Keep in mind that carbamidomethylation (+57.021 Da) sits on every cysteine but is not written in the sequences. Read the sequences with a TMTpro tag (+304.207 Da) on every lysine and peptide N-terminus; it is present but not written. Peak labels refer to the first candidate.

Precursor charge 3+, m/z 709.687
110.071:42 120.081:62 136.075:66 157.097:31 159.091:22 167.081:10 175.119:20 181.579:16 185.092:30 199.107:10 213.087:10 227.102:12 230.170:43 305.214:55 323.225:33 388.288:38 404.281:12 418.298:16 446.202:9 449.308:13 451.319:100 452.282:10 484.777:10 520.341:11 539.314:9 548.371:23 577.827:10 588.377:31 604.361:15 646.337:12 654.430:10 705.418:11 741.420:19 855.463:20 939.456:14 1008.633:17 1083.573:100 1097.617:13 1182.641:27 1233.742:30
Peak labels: 451.319 = y1 +K, 452.282 = b1 +F, 539.314 = b2 +S, 120.081 = immonium F, 159.091 = immonium W, 305.214 = cleaved tag
First choice: FSASQFWDDCQK
Certainty: 0.90
Modified residues: only the fixed ones
Calculated mass: 2126.0388 Da
Share of listed intensity explained: 25%
Cleavages seen: 3 of 11
From protein: Long-chain fatty acid transport protein 3 (Slc27a3, O88561)
Residues: 339-350
Observed mass: 2126.039 Da
Order taken from the database: A3-Q11

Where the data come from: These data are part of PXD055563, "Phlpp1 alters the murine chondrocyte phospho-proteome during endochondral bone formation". Material from Mus musculus was analysed. Sample details: material: chondrocytes; extract: total protein (unenriched); fraction: 09. Digest: trypsin. The peptides were measured on Orbitrap Fusion Lumos.